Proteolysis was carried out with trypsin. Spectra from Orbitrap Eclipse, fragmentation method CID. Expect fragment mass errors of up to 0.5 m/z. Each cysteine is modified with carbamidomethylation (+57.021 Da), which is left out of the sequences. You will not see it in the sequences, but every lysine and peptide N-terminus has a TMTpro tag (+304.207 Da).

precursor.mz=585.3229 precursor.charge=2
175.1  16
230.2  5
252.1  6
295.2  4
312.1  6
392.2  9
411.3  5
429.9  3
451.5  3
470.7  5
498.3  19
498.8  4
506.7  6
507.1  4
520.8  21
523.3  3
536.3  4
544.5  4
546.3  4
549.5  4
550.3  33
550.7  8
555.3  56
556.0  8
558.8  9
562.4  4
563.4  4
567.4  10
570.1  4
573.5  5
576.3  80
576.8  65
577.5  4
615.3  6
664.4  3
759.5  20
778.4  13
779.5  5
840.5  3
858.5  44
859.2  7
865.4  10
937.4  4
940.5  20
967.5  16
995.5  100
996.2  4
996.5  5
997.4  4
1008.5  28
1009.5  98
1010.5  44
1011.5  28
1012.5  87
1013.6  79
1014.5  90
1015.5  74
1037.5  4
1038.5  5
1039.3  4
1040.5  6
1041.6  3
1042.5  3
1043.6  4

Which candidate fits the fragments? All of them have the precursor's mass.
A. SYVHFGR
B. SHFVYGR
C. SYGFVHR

C, namely SYGFVHR. b and y ions matched to peaks: 7 for A, 5 for B and 12 for C.

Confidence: 99%
Fragment ions: 995.5 [b(6)]; 576.3 [p-H2O^2]; 555.3 [b(2)]; 858.5 [b(5)]; 759.5 [b(4)]; 498.3 [b(6)^2]; 175.1 [y(1)]; 967.5 [a(6)]; 778.4 [y(6)]; 392.2 [b(1)]; 615.3 [y(5)]; 312.1 [y(2)]; 411.3 [y(3)]; 779.5 [y(6) isotope]; 295.2 [y(2)-NH3]; 840.5 [b(5)-H2O]